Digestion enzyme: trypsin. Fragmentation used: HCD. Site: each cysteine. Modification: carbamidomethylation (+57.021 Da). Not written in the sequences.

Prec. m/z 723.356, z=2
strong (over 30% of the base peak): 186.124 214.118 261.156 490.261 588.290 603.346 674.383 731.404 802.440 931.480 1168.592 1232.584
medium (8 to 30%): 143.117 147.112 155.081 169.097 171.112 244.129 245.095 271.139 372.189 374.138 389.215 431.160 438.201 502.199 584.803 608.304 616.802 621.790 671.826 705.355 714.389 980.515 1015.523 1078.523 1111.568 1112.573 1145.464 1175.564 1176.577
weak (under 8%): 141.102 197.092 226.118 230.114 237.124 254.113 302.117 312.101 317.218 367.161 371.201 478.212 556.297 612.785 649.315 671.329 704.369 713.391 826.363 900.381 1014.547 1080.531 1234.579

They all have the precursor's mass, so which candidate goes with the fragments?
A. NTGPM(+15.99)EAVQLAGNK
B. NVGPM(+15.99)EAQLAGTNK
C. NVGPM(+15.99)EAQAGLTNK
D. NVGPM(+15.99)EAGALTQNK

Answer: D

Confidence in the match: 99%
Peak annotations:
147.112: y1
155.081: internal GP
186.124: a2
197.092: b2-NH3
214.118: b2
230.114: internal TQ
244.129: y2-NH3
245.095: internal PM(+15.99)
254.113: b3-NH3
261.156: y2
271.139: b3
302.117: internal GPM(+15.99)
371.201: y3-H2O
372.189: y3-NH3
374.138: internal PM(+15.99)E
389.215: y3
431.160: internal GPM(+15.99)E
490.261: y4
502.199: internal PM(+15.99)EAG
584.803: y12-CH4SO^2+
588.290: y11^2+
603.346: y5
616.802: y12^2+
674.383: y6
713.391: y7-H2O
731.404: y7
802.440: y8
931.480: y9
1078.523: y10
1111.568: y11-CH4SO
1168.592: y12-CH4SO
1175.564: y11
1176.577: y11 M+1
1232.584: y12